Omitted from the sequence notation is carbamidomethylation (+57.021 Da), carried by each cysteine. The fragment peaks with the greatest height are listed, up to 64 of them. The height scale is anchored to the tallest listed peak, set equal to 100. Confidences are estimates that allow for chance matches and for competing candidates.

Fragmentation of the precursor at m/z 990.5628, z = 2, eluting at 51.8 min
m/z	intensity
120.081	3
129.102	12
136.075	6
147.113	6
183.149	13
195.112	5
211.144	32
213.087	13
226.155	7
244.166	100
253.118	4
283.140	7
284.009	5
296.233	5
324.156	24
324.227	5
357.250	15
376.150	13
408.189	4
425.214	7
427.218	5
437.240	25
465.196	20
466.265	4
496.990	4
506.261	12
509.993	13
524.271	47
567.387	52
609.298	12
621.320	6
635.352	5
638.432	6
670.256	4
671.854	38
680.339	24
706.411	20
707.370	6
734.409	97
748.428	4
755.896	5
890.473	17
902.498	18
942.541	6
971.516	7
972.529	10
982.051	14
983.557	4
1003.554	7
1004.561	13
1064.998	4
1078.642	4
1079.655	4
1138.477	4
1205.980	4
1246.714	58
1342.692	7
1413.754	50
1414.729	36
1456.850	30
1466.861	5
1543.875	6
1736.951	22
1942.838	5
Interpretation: PPELSPIPASPGQAAPLLPK, firm, 99%
Modified residues: none
Formula: C92H150N22O26
Monoisotopic mass: 1979.1092 Da
Precursor error: +1.0 ppm
Matched intensity: 70%
Bonds covered: 12 of 19
Species: Homo sapiens
Observed mass: 1979.111 Da
Stretches of unproven order: P8-A9, S10-A14, P16-L17
Assignments: 129.102: y1-H2O, 147.113: y1, 183.149: PI-CO internal, 195.112: b2, 211.144: PI internal, 226.155: y2-H2O, 244.166: y2, 283.140: PGQ internal, 324.156: b3, 324.227: PLL internal, 357.250: y3, 425.214: PGQAA internal, 427.218: PELS internal, 437.240: b4, 466.265: PIPAS internal, 506.261: b5-H2O, 524.271: b5, 567.387: y5, 621.320: b6, 638.432: y6, 706.411: a7, 734.409: b7, 902.498: b9, 971.516: b10-H2O, 982.051: precursor-NH3++, 1246.714: y13, 1342.692: b14, 1413.754: b15, 1456.850: y15, 1543.875: y16, 1736.951: b18

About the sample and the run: Biological source: Homo sapiens. The technique used to fragment the peptides was HCD.